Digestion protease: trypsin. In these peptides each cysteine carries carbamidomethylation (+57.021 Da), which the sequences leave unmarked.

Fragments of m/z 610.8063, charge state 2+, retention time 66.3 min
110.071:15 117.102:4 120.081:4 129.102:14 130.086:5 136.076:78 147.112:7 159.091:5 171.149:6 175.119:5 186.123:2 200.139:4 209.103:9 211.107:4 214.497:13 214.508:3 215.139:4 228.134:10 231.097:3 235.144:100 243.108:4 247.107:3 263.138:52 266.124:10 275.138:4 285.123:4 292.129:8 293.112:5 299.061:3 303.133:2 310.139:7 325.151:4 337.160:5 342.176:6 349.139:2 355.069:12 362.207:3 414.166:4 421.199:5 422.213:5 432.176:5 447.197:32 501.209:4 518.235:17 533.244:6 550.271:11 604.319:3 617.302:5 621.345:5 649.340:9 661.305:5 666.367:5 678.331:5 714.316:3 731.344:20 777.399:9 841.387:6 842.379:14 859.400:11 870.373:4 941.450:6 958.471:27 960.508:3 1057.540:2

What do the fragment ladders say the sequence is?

The precursor is at m/z 610.8063, its charge is 2+, and its neutral mass is 1219.598 Da.

y series | from C-terminus | start H2O + H+ (19.018):
y 310.139: +291.121 = a gap, perhaps Q + Y
y 447.197: +137.058 = H
y 518.235: +71.038 = A
y 617.302: +99.067 = V
y 731.344: +114.042 = N
y 859.400: +128.056 = Q
y 958.471: +99.071 = V
y 1057.540: +99.069 = V
How far from the last y ion to MH+? 163.07 = Y

b series, reading in from the N-terminus, initial value a proton (1.007):
b2 263.138: +262.131 = a gap, perhaps V + Y
b3 362.207: +99.069 = V

Combined: YVVQNVAH[291.121 Da]. These steps give only the mass of each gap.

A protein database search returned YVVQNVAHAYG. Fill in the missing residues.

291.121: AYG, 291.122 by calculation
Whole peptide: calculated 1219.599 Da, measured 1219.598.

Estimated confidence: 99%
Annotated peaks: immonium H (110.071); immonium Y (136.076); internal-VQ-CO (200.139); internal-AH (209.103); internal-VQ (228.134); a2 (235.144); internal-QN (243.108); b2 (263.138); y3-H2O (292.129); y3 (310.139); internal-VQN (342.176); b3 (362.207); internal-NVAH (422.213); y4 (447.197); y5 (518.235); y6 (617.302); y7-NH3 (714.316); y7 (731.344); y8-NH3 (842.379); y8 (859.400); y9-NH3 (941.450); y9 (958.471); y10 (1057.540)